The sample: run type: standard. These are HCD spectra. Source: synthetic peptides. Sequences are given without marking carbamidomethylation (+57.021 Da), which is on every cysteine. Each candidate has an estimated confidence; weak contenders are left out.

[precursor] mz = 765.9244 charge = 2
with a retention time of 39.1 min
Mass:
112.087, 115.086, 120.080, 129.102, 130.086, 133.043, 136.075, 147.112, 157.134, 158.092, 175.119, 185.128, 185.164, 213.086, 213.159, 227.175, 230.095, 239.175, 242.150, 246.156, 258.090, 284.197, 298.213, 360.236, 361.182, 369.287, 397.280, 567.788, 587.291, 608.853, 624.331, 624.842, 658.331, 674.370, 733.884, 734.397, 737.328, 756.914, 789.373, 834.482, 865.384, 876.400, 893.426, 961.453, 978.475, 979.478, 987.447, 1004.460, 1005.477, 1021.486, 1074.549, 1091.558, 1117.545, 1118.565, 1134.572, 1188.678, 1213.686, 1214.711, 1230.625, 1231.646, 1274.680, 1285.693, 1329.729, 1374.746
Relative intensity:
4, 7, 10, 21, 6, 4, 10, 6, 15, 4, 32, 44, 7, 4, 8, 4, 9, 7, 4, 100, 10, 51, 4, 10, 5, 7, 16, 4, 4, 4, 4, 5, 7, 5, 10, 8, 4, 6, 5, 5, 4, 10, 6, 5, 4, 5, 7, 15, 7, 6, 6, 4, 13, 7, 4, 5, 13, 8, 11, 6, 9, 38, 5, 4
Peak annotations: 175.119 -> y1 +R | 246.156 -> y2 +A | 361.182 -> y3 +D | 893.426 -> y8 | 1021.486 -> y9 +Q | 1134.572 -> y10 +L | 567.788 -> y10++ | 624.331 -> y11++ +L | 185.128 -> b2 +AL | 284.197 -> b3 +V | 397.280 -> b4 +L | 1285.693 -> b12 | 158.092 -> y1-NH3 | 587.291 -> y5-NH3 | 658.331 -> y6-NH3 | 789.373 -> y7-NH3 | 876.400 -> y8-NH3 | 1004.460 -> y9-NH3 | 1117.545 -> y10-NH3 | 1230.625 -> y11-NH3 | 157.134 -> a2 | 369.287 -> a4 | 756.914 -> parent-H2O++ | 185.164 -> int LV-CO | 213.159 -> int LV | 227.175 -> int LL | 242.150 -> int LQ | 112.087 -> R-NH3 immonium
Proposed peptide: ALVLLQSMASRDAR, probability 99%
Formula: C64H115N21O20S; Calculated monoisotopic mass: 1529.8348 Da; Precursor error: -0.4 ppm; Backbone bonds with an ion: 8 of 13; Observed mass: 1529.834 Da; Residues the ladder does not order: A1-L2, S7-R11